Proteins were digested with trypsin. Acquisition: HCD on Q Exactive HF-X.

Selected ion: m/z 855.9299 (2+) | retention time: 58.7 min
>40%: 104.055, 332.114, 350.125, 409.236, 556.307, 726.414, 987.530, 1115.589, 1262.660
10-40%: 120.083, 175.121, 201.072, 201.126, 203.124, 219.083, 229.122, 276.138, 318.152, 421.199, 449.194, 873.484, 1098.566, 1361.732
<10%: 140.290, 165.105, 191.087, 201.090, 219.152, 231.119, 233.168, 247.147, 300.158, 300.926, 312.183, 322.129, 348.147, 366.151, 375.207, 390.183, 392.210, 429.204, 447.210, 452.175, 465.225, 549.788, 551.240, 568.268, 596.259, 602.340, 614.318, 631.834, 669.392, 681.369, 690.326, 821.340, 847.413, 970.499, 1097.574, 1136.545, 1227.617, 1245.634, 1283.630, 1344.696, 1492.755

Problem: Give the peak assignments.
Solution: 175.121 -> y1 | 312.183 -> y2 | 409.236 -> y3 | 556.307 -> y4 | 669.392 -> y5 | 726.414 -> y6 | 873.484 -> y7 | 987.530 -> y8 | 1115.589 -> y9 | 1262.660 -> y10 | 631.834 -> y10²⁺ | 1361.732 -> y11 | 681.369 -> y11²⁺ | 219.083 -> b2 | 350.125 -> b3 | 449.194 -> b4 | 596.259 -> b5 | 392.210 -> y3-NH3 | 970.499 -> y8-NH3 | 1098.566 -> y9-NH3 | 549.788 -> y9-NH3²⁺ | 1245.634 -> y10-NH3 | 1344.696 -> y11-NH3 | 201.072 -> b2-H2O | 332.114 -> b3-H2O | 821.340 -> b7-NH3 | 191.087 -> a2 | 322.129 -> a3 | 421.199 -> a4 | 568.268 -> a5 | 847.413 -> p-NH3²⁺ | 203.124 -> int MV-CO | 219.152 -> int VF-CO | 231.119 -> int MV | 247.147 -> int VF | 276.138 -> int FQ | 318.152 -> int SMV | 375.207 -> int VFQ | 390.183 -> int FQN | 465.225 -> int SMVF | 104.055 -> immonium M | 120.083 -> immonium F

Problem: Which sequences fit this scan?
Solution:
#1 MSMVFQNFGLFPHR	confident